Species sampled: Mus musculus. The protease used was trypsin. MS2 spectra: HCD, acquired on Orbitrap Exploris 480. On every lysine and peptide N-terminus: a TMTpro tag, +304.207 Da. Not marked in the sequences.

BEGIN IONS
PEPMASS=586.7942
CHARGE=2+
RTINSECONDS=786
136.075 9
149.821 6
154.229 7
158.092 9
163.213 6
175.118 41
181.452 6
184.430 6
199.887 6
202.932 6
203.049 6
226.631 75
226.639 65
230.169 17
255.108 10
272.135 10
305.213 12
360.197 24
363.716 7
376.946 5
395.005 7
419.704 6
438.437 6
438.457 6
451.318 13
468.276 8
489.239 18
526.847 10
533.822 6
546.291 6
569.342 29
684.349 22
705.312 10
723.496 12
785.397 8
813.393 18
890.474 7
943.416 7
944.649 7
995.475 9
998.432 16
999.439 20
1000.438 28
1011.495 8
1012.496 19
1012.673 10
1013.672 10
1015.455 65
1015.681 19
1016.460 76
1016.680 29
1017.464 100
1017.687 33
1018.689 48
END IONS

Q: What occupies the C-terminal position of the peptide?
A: Arginine (R).

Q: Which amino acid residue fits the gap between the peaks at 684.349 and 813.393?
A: The match is glutamate (E): gap 129.044, residue mass 129.043.

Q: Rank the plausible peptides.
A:
1. YSEEANR: 95%

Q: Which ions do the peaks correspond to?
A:
- 136.075: imm. Y
- 158.092: y1-NH3
- 175.118: y1
- 272.135: y2-NH3
- 305.213: cleaved tag
- 360.197: y3
- 468.276: b1
- 489.239: y4
- 684.349: b3
- 705.312: y6
- 785.397: a4
- 813.393: b4

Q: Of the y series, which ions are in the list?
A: y1, y3, y4 and y6.

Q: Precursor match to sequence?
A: m/z calculated: 586.7970. Resulting error: -4.7 ppm.